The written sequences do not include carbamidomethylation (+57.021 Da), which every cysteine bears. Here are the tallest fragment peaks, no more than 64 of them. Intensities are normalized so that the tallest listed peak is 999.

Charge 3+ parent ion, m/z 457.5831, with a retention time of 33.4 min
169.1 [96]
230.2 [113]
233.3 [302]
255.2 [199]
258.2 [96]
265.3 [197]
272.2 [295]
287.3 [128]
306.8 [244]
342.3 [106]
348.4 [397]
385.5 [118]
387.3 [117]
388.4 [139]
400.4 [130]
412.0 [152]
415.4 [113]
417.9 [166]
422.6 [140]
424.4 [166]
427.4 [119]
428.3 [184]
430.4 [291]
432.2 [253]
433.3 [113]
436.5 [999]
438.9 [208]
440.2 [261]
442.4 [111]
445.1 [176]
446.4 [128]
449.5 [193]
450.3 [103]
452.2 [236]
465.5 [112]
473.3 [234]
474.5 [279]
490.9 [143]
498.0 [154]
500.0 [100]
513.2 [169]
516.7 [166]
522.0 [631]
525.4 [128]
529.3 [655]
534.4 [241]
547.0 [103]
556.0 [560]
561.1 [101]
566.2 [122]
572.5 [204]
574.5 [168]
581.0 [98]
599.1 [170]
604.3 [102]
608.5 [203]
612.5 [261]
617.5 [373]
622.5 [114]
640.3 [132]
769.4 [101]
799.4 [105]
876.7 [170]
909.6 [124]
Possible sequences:
#1 M(ox)IYASSKDALKK, probability 50%
#2 M(ox)IYASSKDAIKK, probability 50%
I/L variants: identical fragment masses.
Neutral mass: 1369.727 Da
What each peak is (top candidate): y_3 at 388.4 | y_5 at 574.5 | y_8 at 876.7 | y_8 2+ at 438.9 | y_9 2+ at 474.5 | y_10 2+ at 556.0 | y_11 2+ at 612.5 | a_2 at 233.3

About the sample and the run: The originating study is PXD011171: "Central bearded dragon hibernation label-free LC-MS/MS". Organism of origin: Pogona vitticeps. The study profiles transcriptome and proteome changes across the hibernation season in a reptile, the central bearded dragon. Brain, heart and skeletal muscle were taken from three male animals per time point; proteomics compared late hibernation with 2 months post-arousal using label-free quantification. Proteins were digested with trypsin. MS/MS acquired on Orbitrap Fusion Lumos. Fragments were measured at unit resolution, so match them within 0.5 m/z.